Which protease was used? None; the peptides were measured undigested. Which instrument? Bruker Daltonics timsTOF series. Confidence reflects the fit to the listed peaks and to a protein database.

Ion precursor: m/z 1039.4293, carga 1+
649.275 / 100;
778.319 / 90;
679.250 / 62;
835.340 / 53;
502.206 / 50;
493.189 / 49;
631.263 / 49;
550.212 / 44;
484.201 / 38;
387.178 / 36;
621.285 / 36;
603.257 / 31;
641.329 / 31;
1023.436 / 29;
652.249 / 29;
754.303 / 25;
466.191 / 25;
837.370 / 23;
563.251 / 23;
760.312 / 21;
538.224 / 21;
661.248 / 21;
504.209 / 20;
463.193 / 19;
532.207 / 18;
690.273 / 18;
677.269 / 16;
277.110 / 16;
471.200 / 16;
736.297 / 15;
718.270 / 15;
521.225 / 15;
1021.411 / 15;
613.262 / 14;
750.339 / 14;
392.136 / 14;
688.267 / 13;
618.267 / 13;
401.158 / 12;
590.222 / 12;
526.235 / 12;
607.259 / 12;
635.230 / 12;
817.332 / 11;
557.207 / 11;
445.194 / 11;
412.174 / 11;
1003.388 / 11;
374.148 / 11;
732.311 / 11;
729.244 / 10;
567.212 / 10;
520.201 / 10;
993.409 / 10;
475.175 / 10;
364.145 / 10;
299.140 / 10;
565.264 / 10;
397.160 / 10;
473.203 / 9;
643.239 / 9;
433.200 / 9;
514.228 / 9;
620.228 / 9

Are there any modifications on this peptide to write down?
No modification to report.

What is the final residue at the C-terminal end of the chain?
Tryptophan (W).

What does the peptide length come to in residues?
9 residues in total.

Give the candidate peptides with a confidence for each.
ADVTDFEGW
Probability: 0.99

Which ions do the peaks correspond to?
649.28 b6; 778.32 b7; 835.34 b8; 502.21 b5; 493.19 int. TDFE; 631.26 b6-H2O; 484.20 b5-H2O; 387.18 b4; 621.29 a6; 754.30 y6; 760.31 b7-H2O; 538.22 y4; 736.30 y6-H2O; 1021.41 parent-H2O; 392.14 int. DFE; 635.23 y5-H2O; 817.33 b8-H2O; 364.15 int. TDF

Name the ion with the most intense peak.
m/z 649.275, ion b6, the first 6 residues (ADVTDF), charge 1+.

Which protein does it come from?
Galectin-3-binding protein (LGALS3BP, Q08380), residues 532 to 540.

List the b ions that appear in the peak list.
b4, b5, b6, b7 and b8.